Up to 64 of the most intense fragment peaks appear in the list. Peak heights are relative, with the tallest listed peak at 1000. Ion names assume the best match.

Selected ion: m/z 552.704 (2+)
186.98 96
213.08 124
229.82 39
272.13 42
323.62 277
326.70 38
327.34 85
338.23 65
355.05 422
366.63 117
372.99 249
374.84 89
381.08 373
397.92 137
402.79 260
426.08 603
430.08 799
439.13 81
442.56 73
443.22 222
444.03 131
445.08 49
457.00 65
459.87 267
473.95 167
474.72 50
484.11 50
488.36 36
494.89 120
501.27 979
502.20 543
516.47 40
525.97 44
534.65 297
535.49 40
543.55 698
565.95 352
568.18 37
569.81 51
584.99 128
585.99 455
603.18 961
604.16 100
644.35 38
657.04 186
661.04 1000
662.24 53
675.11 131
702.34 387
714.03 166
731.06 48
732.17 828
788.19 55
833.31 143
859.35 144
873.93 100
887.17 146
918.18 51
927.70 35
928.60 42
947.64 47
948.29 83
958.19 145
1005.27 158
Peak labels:
213.08,y2+
430.08,y4+
501.27,y5+
661.04,y6+
732.17,y7+
366.63,y7++
918.18,y8+
459.87,y8++
186.98,b2+
604.16,b5+
675.11,b6+
426.08,b4-H2O+
355.05,y3-H2O+ or b3-H2O+
372.99,y3+ or b3+
543.55,precursor-H2O++
662.24,y6+ isotope
Rank 1: EGWAC[+57.0215]AGC[+57.0215]GH
Certainty: very high
Mods: carbamidomethylation on C5 and carbamidomethylation on C8 | Molecular formula: C44H61N15O15S2 | Calculated mass: 1103.3913 Da | Matched intensity: 47% | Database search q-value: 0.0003 | Protein's organism: Akkermansia muciniphila | Stretches of unproven order: E1-G2, G7-C8, G9-H10

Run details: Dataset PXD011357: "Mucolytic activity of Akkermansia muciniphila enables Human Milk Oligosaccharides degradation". The sample originates from Akkermansia muciniphila ATCC BAA-835. Proteolysis: trypsin. Fragmentation: CID; instrument: LTQ Orbitrap. Fragment m/z values are accurate only to about 0.5.